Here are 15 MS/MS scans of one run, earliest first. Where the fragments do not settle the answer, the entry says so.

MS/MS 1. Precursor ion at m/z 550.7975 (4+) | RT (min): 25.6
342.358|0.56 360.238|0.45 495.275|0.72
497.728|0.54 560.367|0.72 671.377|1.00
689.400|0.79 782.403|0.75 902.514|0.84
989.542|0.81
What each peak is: 360.238 is y2, 689.400 is y5, 902.514 is y8, 989.542 is y9, 495.275 is y9++
Proposed peptide: DGTSPTVKPAASVSGGVETVK[Carbamidomethyl]R
Posterior probability: 40%

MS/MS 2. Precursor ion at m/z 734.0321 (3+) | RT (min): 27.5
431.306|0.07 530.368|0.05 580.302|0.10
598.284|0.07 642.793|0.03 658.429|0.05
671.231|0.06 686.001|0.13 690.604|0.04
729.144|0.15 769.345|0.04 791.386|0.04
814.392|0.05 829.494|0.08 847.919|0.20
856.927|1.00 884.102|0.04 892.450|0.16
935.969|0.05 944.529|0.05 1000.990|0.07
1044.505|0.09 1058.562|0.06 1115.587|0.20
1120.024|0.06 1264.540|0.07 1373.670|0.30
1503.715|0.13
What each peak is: 431.306 is y4, 530.368 is y5, 658.429 is y7, 829.494 is y9, 944.529 is y10, 1058.562 is y11, 1115.587 is y12, 1373.670 is y14, 856.927 is y17++, 892.450 is y18++, 935.969 is y19++, 847.919 is y17-H2O++
Proposed peptide: LSESAPLEEEGNDGNGAVVGKK
Posterior probability: 90%
Bond coverage: 11 of 21

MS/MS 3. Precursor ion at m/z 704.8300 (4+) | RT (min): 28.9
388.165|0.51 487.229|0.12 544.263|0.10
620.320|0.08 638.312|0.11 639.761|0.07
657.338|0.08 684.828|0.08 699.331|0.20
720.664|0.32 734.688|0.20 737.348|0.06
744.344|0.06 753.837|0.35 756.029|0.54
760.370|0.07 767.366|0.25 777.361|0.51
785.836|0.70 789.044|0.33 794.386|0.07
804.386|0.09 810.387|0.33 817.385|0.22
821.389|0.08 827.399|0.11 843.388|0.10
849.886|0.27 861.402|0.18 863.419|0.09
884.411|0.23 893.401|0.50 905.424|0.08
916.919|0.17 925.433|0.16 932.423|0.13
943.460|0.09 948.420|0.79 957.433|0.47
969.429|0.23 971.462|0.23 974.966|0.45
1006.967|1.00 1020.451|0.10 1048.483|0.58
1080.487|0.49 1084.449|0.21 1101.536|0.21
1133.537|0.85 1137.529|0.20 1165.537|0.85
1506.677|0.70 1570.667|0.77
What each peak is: 620.320 is y5, 1570.667 is y13, 785.836 is y13++, 849.886 is y14++, 893.401 is y15++, 957.433 is y16++, 1006.967 is y17++, 1080.487 is y18++, 720.664 is y18+++, 1165.537 is y20++, 777.361 is y20+++, 810.387 is y21+++, 388.165 is b3, 487.229 is b4, 544.263 is b5, 657.338 is b6, 804.386 is b7, 932.423 is b16++, 948.420 is y16-H2O++, 1048.483 is y18-CH4SO++, 1133.537 is y20-CH4SO++
Proposed peptide: C[Carbamidomethyl]INVGLM[Oxidation]VQSKPIEM[Dioxidation]DSDMTDKEK
Posterior probability: 20%
Lower-ranked matches: C[Carbamidomethyl]INVGLM[Oxidation]VQSKPIEMDSDM[Dioxidation]TDKEK (15%)

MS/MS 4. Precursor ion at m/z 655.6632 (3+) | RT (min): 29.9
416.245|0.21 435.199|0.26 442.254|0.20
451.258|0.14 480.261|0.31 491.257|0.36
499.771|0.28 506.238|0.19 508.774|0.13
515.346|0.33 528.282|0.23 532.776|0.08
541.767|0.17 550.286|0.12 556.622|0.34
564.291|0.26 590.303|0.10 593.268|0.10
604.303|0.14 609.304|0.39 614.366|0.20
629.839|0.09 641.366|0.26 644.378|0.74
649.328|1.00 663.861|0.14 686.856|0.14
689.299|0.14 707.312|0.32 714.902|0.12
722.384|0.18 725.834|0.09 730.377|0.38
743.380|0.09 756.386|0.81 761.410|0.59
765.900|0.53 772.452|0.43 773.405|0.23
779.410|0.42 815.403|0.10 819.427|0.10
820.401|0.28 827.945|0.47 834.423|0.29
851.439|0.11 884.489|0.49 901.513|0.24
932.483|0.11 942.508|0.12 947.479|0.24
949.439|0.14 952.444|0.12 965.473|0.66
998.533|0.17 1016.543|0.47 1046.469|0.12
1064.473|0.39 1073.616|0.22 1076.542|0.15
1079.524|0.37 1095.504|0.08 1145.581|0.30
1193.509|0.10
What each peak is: 644.378 is y5, 901.513 is y7, 451.258 is y7++, 1016.543 is y8, 508.774 is y8++, 1145.581 is y9, 629.839 is y10++, 686.856 is y11++, 730.377 is y12++, 765.900 is y13++, 834.423 is y14++, 556.622 is y14+++, 590.303 is y15+++, 435.199 is b4, 506.238 is b5, 593.268 is b6, 707.312 is b7, 820.401 is b8, 949.439 is b9, 1064.473 is b10, 1193.509 is b11, 725.834 is b13++, 884.489 is y7-NH3, 442.254 is y7-H2O++, 998.533 is y8-H2O, 499.771 is y8-H2O++, 564.291 is y9-H2O++, 689.299 is b7-H2O, 1046.469 is b10-H2O
Proposed peptide: VN[Ammonia-loss]THASNLEDEKEVLQR
Posterior probability: 70%

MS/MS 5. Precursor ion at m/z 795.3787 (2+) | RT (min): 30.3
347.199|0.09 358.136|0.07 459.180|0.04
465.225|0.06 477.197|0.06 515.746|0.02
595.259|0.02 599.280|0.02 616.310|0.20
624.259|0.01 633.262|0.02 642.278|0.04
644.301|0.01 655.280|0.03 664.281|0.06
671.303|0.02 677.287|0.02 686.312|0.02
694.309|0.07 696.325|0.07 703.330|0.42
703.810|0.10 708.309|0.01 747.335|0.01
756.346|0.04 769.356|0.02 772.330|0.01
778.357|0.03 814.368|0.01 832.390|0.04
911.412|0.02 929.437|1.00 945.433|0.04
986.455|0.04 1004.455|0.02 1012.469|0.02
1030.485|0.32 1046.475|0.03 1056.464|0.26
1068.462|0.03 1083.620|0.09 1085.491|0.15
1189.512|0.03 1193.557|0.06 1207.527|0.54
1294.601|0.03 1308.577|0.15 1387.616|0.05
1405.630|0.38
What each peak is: 347.199 is y3, 616.310 is y6, 703.330 is y7, 1207.527 is y11, 1308.577 is y12, 1405.630 is y13, 599.280 is y6-NH3, 686.312 is y7-NH3, 1189.512 is y11-H2O, 595.259 is y11-H2O++, 1387.616 is y13-H2O, 694.309 is y13-H2O++
Proposed peptide: ALPTYT[Formyl]PDSPGDATR
Posterior probability: 30%
Lower-ranked matches: ALPTYTPDS[Formyl]PGDATR (5%)

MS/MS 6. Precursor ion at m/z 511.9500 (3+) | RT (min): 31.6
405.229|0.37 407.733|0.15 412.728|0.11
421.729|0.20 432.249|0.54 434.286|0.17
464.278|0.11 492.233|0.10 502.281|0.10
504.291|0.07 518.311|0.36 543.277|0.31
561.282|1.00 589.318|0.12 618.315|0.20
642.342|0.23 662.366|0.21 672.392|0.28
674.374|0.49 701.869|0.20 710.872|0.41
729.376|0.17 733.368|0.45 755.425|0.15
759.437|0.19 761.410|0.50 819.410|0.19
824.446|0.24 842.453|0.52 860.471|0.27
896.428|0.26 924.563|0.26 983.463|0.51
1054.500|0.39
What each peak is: 432.249 is y4, 561.282 is y5, 674.374 is y6, 761.410 is y7, 662.366 is y12++, 710.872 is y13++, 405.229 is b3, 518.311 is b4, 672.392 is b6, 860.471 is b8, 543.277 is y5-H2O, 701.869 is y13-H2O++, 755.425 is b7-H2O, 842.453 is b8-H2O, 421.729 is b8-H2O++, 502.281 is internal PH[Carbamidomethyl]LP
Proposed peptide: LPH[Carbamidomethyl]LPGTSIEGVEK
Posterior probability: 75%

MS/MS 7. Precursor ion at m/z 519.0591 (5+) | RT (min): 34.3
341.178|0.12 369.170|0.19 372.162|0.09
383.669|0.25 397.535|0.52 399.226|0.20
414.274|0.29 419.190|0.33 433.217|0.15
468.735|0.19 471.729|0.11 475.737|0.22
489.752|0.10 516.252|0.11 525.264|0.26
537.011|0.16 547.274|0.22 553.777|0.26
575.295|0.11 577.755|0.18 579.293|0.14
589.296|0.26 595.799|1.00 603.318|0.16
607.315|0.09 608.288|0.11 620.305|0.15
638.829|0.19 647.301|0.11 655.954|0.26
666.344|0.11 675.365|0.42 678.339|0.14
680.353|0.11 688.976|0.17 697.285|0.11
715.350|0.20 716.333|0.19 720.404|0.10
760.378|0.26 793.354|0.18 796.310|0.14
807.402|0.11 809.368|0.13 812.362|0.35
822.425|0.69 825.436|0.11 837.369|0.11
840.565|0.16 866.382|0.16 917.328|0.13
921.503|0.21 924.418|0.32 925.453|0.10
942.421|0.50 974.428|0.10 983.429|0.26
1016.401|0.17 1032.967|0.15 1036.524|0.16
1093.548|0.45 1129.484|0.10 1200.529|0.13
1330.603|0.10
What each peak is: 414.274 is y4, 716.333 is y6, 942.421 is y8, 1330.603 is y12, 715.350 is y13++, 807.402 is y15++, 489.752 is b9++, 525.264 is b10++, 825.436 is b16++, 680.353 is b19+++, 924.418 is y8-H2O, 516.252 is b10-H2O++
Proposed peptide: LVAYHEAGHALVGALM[Oxidation]PEYDPVAK plus an aluminium ion in place of three protons (+23.958 Da), site not determined
Posterior probability: 40%

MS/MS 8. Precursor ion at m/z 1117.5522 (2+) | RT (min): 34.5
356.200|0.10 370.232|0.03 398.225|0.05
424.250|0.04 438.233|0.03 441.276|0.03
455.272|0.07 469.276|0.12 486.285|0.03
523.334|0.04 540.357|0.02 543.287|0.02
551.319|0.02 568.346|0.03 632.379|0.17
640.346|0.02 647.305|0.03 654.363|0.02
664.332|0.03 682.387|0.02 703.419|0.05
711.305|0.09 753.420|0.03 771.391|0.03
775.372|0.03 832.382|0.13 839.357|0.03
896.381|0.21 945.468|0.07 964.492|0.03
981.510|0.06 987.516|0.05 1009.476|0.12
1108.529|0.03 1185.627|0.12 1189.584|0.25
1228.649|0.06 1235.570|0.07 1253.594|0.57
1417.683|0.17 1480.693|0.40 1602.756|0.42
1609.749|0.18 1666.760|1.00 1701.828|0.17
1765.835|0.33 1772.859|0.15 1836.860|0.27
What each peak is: 711.305 is y6, 839.357 is y7, 896.381 is y8, 1009.476 is y9, 1253.594 is y11, 1609.749 is y16, 1666.760 is y17, 1765.835 is y18, 1836.860 is y19, 469.276 is b5, 568.346 is b6, 682.387 is b8, 753.420 is b9, 981.510 is b12, 647.305 is y6-CH4SO, 832.382 is y8-CH4SO, 945.468 is y9-CH4SO, 1189.584 is y11-CH4SO, 1235.570 is y11-H2O, 1417.683 is y14-CH4SO, 1602.756 is y17-CH4SO, 1701.828 is y18-CH4SO, 1772.859 is y19-CH4SO, 551.319 is b6-NH3, 964.492 is b12-NH3, 1108.529 is p-H2O++
Proposed peptide: IGQVAVGGAGGNPFLGQS[Formyl]M[Oxidation]SSQK
Posterior probability: 30%
Lower-ranked matches: IGQVAVGGAGGNPFLGQSM[Oxidation]SS[Formyl]QK (30%); IGQVAVGGAGGNPFLGQSM[Oxidation]S[Formyl]SQK (30%)

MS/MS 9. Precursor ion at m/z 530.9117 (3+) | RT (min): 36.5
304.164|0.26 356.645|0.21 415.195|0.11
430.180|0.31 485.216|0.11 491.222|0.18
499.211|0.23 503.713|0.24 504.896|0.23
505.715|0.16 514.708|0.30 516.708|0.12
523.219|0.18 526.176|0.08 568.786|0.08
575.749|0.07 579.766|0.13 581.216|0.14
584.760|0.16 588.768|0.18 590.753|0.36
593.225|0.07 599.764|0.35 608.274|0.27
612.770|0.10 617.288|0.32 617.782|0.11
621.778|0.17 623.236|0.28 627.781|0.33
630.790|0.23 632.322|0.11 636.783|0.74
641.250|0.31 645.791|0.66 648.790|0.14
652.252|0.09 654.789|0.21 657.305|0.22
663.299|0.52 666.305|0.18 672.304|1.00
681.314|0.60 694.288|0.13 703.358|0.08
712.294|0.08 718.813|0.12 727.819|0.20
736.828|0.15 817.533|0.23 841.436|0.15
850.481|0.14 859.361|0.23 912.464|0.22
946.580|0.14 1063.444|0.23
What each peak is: 304.164 is y2, 641.250 is y5, 712.294 is y6, 356.645 is y6++, 859.361 is y7, 430.180 is y7++, 503.713 is y8++, 526.176 is y4-H2O, 623.236 is y5-H2O, 630.790 is y11-NH3++
Proposed peptide: GQAGGLTFFAPSEER, carrying an aluminium ion in place of three protons (+23.958 Da) at an undetermined site
Posterior probability: 40%

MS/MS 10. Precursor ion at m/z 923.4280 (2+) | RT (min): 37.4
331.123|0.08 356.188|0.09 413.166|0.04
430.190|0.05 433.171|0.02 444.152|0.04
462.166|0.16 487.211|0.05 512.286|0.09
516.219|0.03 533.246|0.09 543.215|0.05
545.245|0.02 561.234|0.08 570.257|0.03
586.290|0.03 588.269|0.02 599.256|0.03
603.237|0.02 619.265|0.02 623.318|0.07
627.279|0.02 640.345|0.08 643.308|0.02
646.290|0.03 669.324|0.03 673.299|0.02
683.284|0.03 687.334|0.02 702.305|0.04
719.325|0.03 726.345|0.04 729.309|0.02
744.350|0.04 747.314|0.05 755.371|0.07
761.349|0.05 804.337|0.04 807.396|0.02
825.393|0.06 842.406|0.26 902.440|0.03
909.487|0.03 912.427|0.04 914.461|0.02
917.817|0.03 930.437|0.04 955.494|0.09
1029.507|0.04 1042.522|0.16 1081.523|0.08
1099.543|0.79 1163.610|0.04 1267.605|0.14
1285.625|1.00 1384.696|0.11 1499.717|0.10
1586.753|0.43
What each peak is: 512.286 is y5, 640.345 is y6, 755.371 is y7, 842.406 is y8, 955.494 is y9, 1042.522 is y10, 1099.543 is y11, 1285.625 is y12, 643.308 is y12++, 1384.696 is y13, 1499.717 is y14, 1586.753 is y15, 462.166 is b4, 561.234 is b5, 747.314 is b6, 804.337 is b7, 623.318 is y6-NH3, 1081.523 is y11-H2O, 1267.605 is y12-H2O, 444.152 is b4-H2O, 729.309 is b6-H2O, 719.325 is a6
Proposed peptide: MQSDVWGSISDQGVVTH
Posterior probability: 99%
Bond coverage: 11 of 16

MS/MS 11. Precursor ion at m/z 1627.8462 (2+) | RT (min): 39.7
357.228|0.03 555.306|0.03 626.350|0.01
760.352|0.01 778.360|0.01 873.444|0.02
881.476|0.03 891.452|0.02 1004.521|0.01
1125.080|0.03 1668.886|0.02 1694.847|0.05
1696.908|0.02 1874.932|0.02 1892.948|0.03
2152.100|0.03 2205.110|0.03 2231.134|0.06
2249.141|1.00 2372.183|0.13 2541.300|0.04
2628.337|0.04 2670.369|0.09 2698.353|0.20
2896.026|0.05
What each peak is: 555.306 is y6, 626.350 is y7, 881.476 is y10, 2152.100 is y22, 2249.141 is y23, 1125.080 is y23++, 891.452 is b8, 1004.521 is b9, 1696.908 is b15, 2372.183 is b22, 2698.353 is b26, 2231.134 is y23-H2O, 873.444 is b8-H2O, 1668.886 is a15, 2670.369 is a26
Proposed peptide: AILSEFTEIPPENRVPSSTTTTPASAPTPAAV selected as M+2
Posterior probability: 60%

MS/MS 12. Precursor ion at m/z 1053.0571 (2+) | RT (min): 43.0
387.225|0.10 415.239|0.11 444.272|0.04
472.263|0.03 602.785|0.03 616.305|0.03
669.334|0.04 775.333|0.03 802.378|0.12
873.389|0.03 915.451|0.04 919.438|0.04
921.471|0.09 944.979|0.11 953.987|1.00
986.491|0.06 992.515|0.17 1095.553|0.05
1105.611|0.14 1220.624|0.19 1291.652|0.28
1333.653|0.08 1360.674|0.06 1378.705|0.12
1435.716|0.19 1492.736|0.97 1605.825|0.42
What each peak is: 921.471 is y8, 992.515 is y9, 1105.611 is y10, 1220.624 is y11, 1291.652 is y12, 1378.705 is y13, 1435.716 is y14, 1492.736 is y15, 1605.825 is y16, 953.987 is y19++, 1360.674 is y13-H2O, 944.979 is y19-H2O++
Proposed peptide: VVPGFLGGSADLAS[Formyl]SNMTLLK
Posterior probability: 35%
Lower-ranked matches: VVPGFLGGSADLASS[Formyl]NMTLLK (35%); VVPGFLGGSADLASSNMT[Formyl]LLK (15%)

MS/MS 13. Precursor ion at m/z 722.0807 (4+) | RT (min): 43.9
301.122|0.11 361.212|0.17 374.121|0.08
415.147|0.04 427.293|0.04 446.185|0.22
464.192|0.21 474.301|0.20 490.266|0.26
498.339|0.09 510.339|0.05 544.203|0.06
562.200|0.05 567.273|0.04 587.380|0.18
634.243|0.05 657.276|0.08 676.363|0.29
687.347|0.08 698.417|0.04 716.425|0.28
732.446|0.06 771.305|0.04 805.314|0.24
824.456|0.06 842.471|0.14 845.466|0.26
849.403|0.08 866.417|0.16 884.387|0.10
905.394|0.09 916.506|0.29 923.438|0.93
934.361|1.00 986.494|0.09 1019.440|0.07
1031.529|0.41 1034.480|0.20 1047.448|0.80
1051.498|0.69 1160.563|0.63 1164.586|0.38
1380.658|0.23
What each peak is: 490.266 is y4, 866.417 is y6, 923.438 is y7, 1051.498 is y8, 1164.586 is y9, 464.192 is b3, 805.314 is b6, 934.361 is b7, 1047.448 is b8, 849.403 is y6-NH3, 1034.480 is y8-NH3, 446.185 is b3-H2O, 374.121 is internal DEE
Proposed peptide: HYYPDEELITSDEELQGW[Trp->Kynurenin]WSEVR
Posterior probability: 20%
Lower-ranked matches: HYYPDEELITSDEELQGWW[Trp->Kynurenin]SEVR (20%)

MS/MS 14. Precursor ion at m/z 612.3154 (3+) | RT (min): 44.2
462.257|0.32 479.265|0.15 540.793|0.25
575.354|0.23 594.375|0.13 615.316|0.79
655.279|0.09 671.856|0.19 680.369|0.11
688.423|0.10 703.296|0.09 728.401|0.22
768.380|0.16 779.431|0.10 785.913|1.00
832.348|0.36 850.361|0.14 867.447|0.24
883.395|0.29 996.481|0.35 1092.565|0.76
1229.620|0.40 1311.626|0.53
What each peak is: 462.257 is y4, 688.423 is y6, 1092.565 is y9, 1229.620 is y10, 615.316 is y10++, 671.856 is y11++, 728.401 is y12++, 785.913 is y13++, 867.447 is y14++, 479.265 is internal DLLH
Proposed peptide: TYDLLHAW[Dioxidation]DIISDIK
Posterior probability: 85%
Bond coverage: 8 of 14

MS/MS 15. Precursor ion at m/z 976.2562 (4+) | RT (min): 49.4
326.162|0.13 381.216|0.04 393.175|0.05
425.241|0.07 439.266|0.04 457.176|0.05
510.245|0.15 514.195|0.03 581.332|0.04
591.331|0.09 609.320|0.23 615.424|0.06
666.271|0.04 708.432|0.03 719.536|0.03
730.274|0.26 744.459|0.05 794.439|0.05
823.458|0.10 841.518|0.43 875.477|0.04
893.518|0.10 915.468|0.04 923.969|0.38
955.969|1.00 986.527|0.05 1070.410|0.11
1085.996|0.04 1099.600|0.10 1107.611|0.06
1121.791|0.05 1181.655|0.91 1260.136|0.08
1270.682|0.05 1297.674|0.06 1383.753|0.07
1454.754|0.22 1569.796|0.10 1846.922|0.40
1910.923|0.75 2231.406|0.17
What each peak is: 615.424 is y5, 744.459 is y6, 841.518 is y7, 1181.655 is y10, 591.331 is y10++, 1454.754 is y13, 1569.796 is y14, 1910.923 is y17, 955.969 is y17++, 1260.136 is y23++, 794.439 is b8, 893.518 is b9, 1107.611 is b11, 1270.682 is b12, 1383.753 is b13, 1846.922 is y17-CH4SO, 923.969 is y17-CH4SO++, 381.216 is internal PSPV, 425.241 is internal PVEV, 457.176 is internal PPM[Oxidation]N[Deamidated], 514.195 is internal PPM[Oxidation]N[Deamidated]G
Proposed peptide: GVQPLLDAVVDYLPSPVEVPPM[Oxidation]N[Deamidated]GTDPENPEITIIR
Posterior probability: 65%
Lower-ranked matches: GVQPLLDAVVDYLPSPVEVP[Oxidation]PMN[Deamidated]GTDPENPEITIIR (10%); GVQPLLDAVVDYLPSPVEVPP[Oxidation]MN[Deamidated]GTDPENPEITIIR (10%)

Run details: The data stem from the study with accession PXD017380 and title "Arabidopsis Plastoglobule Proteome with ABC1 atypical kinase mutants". Derived from Arabidopsis thaliana. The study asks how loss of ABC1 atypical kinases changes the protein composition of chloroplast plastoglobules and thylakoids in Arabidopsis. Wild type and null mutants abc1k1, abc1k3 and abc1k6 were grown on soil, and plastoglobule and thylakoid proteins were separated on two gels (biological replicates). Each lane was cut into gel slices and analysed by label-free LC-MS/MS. The sample: strain: Col-0; time: 2.5 weeks growth; medium: soil, 16 hour photoperiod. Digestion protease: trypsin. Tandem mass spectra were obtained on Q Exactive.